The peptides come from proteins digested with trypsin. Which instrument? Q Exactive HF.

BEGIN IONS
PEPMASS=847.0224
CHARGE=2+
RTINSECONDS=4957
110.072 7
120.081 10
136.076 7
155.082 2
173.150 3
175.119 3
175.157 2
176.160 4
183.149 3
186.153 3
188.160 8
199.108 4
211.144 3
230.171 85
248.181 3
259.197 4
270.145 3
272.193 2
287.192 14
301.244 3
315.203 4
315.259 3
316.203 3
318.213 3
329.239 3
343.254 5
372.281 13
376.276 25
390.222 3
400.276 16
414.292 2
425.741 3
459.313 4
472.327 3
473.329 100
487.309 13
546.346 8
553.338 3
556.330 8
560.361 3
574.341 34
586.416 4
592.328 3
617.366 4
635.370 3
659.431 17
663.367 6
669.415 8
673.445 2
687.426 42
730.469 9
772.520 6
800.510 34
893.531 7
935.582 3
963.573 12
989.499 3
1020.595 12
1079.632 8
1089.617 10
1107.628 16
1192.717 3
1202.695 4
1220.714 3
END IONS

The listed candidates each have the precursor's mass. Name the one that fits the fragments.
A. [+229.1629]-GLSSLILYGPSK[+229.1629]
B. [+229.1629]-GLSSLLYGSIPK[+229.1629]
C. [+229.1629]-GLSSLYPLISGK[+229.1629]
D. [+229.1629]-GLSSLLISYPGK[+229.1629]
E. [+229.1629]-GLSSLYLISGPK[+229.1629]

B = [+229.1629]-GLSSLLYGSIPK[+229.1629]. Match counts for b and y ions: 9 for A, 16 for B, 7 for C, 9 for D and 11 for E.

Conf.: firm, 99%
Marked peaks: imm(Y) = 136.076 | internal IP-CO = 183.149 | internal IP = 211.144 | tag ion = 230.171 | a1 = 259.197 | b1 = 287.192 | a2 = 372.281 | y1 = 376.276 | b2 = 400.276 | a3 = 459.313 | y2 = 473.329 | b3 = 487.309 | a4 = 546.346 | b4-H2O = 556.330 | b4 = 574.341 | y3 = 586.416 | a5 = 659.431 | b5-H2O = 669.415 | y4 = 673.445 | b5 = 687.426 | y5 = 730.469 | a6 = 772.520 | b6 = 800.510 | y6 = 893.531 | a7 = 935.582 | b7 = 963.573 | b8 = 1020.595 | a9 = 1079.632 | b9-H2O = 1089.617 | b9 = 1107.628 | a10 = 1192.717 | b10-H2O = 1202.695 | b10 = 1220.714